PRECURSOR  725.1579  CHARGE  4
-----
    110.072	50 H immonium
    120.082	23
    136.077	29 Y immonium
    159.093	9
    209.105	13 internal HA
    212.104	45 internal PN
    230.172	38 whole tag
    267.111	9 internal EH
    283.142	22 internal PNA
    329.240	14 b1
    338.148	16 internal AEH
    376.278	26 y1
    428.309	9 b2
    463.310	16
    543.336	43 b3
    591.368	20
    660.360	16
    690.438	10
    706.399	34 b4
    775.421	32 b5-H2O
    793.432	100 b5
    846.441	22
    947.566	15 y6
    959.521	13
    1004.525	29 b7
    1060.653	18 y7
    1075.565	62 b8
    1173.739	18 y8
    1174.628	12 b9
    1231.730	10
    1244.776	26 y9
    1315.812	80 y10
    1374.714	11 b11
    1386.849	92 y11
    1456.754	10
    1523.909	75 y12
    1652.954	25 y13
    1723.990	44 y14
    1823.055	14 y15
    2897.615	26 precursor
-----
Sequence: (tmt)-VVDYSPNAVAEHAAALLMAVNRK(tmt)
Confidence in the match: very high
Competing matches: none
Mods: a TMT 6/10/11-plex tag on the N-terminus and a TMT 6/10/11-plex tag on K23
Formula: C123[13C]8H215N33[15N]2O36S
Theoretical neutral mass: 2896.5999 Da
Error: +0.9 ppm
Bonds covered: 17 of 22
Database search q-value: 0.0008
Protein: 2-hydroxyacid dehydrogenase (ldhA2, Q0KB10)
Protein positions: 97-119
Residues the ladder does not order: P6-N7, M18-R22

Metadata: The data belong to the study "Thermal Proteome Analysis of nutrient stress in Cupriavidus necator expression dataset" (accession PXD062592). The sample under study is from Cupriavidus necator H16. Sample conditions: strain: H16; material: cells. The proteins underwent trypsin digestion. Mass spectrometer: Q Exactive. The peak lists were processed by MaxQuant, which moves fragments of known charge to their 1+ m/z.